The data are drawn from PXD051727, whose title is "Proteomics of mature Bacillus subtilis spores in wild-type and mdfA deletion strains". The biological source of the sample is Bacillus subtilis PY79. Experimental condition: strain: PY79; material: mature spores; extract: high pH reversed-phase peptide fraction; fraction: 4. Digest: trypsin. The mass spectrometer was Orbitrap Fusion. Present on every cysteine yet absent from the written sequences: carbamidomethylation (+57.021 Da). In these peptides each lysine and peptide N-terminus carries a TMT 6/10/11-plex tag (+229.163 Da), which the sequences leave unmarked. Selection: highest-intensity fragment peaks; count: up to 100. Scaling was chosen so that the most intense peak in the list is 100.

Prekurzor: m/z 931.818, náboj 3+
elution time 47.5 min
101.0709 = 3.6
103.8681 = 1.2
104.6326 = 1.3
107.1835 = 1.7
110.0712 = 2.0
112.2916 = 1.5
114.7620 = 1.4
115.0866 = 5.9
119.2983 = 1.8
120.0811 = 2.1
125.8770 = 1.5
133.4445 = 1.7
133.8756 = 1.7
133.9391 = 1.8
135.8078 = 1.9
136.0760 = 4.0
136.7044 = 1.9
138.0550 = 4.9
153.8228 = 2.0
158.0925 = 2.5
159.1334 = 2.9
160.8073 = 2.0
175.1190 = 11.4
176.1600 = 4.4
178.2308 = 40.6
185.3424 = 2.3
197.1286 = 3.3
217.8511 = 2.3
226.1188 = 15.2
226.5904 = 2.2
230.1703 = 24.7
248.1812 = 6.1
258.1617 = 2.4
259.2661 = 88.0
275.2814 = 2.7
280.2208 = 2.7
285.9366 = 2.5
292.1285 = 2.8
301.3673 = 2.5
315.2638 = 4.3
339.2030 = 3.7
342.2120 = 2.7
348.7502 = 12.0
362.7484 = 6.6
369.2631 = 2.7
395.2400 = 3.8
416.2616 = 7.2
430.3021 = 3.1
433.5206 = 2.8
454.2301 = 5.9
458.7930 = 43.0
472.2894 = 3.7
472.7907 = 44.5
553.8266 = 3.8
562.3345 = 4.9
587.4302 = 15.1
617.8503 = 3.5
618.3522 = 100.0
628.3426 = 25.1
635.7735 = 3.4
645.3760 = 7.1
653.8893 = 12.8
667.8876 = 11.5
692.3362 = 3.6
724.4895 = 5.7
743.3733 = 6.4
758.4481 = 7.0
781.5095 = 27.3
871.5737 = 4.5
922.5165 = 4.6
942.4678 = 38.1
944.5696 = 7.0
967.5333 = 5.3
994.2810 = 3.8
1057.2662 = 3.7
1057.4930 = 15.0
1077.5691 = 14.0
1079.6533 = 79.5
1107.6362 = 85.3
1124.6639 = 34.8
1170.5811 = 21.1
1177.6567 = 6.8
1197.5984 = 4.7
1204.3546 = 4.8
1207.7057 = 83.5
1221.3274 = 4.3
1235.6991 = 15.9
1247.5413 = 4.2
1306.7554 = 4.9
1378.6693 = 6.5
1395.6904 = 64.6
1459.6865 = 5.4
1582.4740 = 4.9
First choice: KHGYYQVPQLDAQDM(ox)EQLR, near certain
Theoretical neutral mass: 2792.4321 Da | Explained intensity: 55% | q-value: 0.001 | From protein: Spore coat protein F-like protein YhcQ (yhcQ, P54601) | Measured neutral mass: 2792.432 Da
Ion assignments: b6^2+ 618.3522, b5 1107.6362, a6 1207.7057, y12-CH4SO 1395.6904, b4^2+ 472.7907, y8-CH4SO 942.4678, b3 781.5095, y5-CH4SO 628.3426, tag ion 230.1703, y10-CH4SO 1170.5811, b6 1235.6991, b1 587.4302, y9-CH4SO 1057.4930, b7^2+ 667.8876, y1 175.1190, y3 416.2616, b4 944.5696, b2^2+ 362.7484, y6-CH4SO 743.3733, internal PQLD 454.2301, b2 724.4895, y12 1459.6865, imm(Y) 136.0760, internal PQL 339.2030, imm(Q) 101.0709, y5 692.3362, y1-NH3 158.0925, imm(H) 110.0712